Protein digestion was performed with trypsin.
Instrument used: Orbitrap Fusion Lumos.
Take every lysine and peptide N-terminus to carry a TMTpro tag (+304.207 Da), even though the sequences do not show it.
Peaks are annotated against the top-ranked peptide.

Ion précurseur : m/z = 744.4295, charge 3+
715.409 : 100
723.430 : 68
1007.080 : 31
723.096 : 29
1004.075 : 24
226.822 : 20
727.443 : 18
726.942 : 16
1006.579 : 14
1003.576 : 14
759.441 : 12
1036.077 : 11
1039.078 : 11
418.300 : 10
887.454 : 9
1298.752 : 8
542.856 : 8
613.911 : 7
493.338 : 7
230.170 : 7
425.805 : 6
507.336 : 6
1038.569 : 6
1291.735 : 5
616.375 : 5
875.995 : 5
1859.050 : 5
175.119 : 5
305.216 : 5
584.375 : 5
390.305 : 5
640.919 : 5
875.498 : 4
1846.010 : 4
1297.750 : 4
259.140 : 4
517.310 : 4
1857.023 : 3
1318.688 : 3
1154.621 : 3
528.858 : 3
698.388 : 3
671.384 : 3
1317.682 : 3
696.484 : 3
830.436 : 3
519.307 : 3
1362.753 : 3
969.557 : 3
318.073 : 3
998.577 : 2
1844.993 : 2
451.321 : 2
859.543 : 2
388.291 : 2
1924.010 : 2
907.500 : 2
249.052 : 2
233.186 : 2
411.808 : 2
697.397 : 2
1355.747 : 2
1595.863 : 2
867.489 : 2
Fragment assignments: 175.119 -> y1 +R, 517.310 -> y5, 715.409 -> y7 +PT, 830.436 -> y8 +D, 887.454 -> y9 +G, 907.500 -> y14^2, 418.300 -> b1 +I, 425.805 -> b2^2 +K, 507.336 -> b3^2 +Y, 542.856 -> b4^2 +A, 616.375 -> b5^2 +M(ox), 259.140 -> y2-17, 697.397 -> y7-18, 698.388 -> y7-17, 1154.621 -> y12-64, 1317.682 -> y13-64, 875.498 -> y14-64^2, 969.557 -> b13-18^2, 390.305 -> a1, 723.096 -> p-64^3, 305.216 -> tag ion, 723.430 -> p-64^3 13C, 875.995 -> y14-64^2 13C, 1318.688 -> y13-64 13C
Likeliest peptide: IKYAM(ox)IGDPTGALTR
Probability correct: 0.99
PTMs: oxidation on M5 | Monoisotopic mass: 2230.2641 Da | Bonds covered: 10 of 14 | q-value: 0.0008 | Order not fixed by the main ion series: P9-T10, G11-T14